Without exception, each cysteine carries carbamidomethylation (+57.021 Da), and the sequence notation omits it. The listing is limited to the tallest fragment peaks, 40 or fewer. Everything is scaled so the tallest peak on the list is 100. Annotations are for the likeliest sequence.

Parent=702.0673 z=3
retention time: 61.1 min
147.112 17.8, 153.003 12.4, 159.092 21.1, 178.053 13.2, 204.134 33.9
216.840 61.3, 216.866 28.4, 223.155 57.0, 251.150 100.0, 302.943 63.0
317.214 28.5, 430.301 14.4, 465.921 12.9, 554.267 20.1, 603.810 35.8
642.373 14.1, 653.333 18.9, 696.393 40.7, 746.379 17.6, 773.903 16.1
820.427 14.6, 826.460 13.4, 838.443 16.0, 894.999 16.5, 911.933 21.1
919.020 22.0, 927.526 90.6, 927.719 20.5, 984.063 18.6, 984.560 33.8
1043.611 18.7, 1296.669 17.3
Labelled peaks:
ion	m/z
y1 +K	147.11
y2 +G	204.13
y3 +L	317.21
y4 +L	430.30
y9	1043.61
y16^2	927.53
y17^2 +L	984.06
b2 +HL	251.15
b13^2	773.90
y16-NH3^2	919.02
a2	223.16
parent-NH3^3	696.39
y17^2+i	984.56
Best hit: HLQLAIRNDEELNKLLGK
Confidence: 0.90
Could also be: nothing close
Modified residues: none
Elemental formula: C92H158N28O28
Mass error: +0.0 ppm
Bonds covered: 8 of 17
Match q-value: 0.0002
Measured neutral mass: 2103.180 Da
Order taken from the database: Q3-D9, E10-N13

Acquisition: The sample was taken from Homo sapiens. Sample details: strain: HEK293; material: cells; extract: FLAG immunoprecipitation. Digestion protease: trypsin. The measurements used Q Exactive HF as the mass spectrometer and HCD for fragmentation.